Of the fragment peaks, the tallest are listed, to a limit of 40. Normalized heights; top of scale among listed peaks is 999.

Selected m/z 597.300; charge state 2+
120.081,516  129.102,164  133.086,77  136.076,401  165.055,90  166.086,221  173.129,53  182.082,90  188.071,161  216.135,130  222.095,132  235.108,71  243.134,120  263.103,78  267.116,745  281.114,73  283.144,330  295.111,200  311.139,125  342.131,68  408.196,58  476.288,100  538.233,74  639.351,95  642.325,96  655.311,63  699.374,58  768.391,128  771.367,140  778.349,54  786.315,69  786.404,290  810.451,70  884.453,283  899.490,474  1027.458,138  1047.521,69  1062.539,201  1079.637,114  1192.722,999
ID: MYLSKFYEL
Confidence: almost certain, 99%
Mods: none
Calculated mass: 1192.5838 Da
Bond coverage: 3 of 8
Source protein: [F-actin]-monooxygenase MICAL2 (MICAL2, O94851)
Observed mass: 1192.585 Da
Marked peaks: 120.081 immonium F; 136.076 immonium Y; 216.135 int(SK); 243.134 y2-H2O; 267.116 a2; 295.111 b2; 408.196 b3; 476.288 int(LSKF); 699.374 y5; 768.391 y6-H2O; 786.404 y6; 899.490 y7
Further peaks fit a co-eluting peptide: FYLEGGFSKF [z=2] - 166.086 y1; 311.139 b2; 642.325 y6; 771.367 y7; 884.453 y8; 1047.521 y9

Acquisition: Organism: Homo sapiens. Sample details: material: primary tumor tissue (colon); clinical group: colorectal adenocarcinoma; extract: HLA class I peptides (W6/32 immunoprecipitation). Enzyme: none (no digestion step). Instrument: Orbitrap Ascend.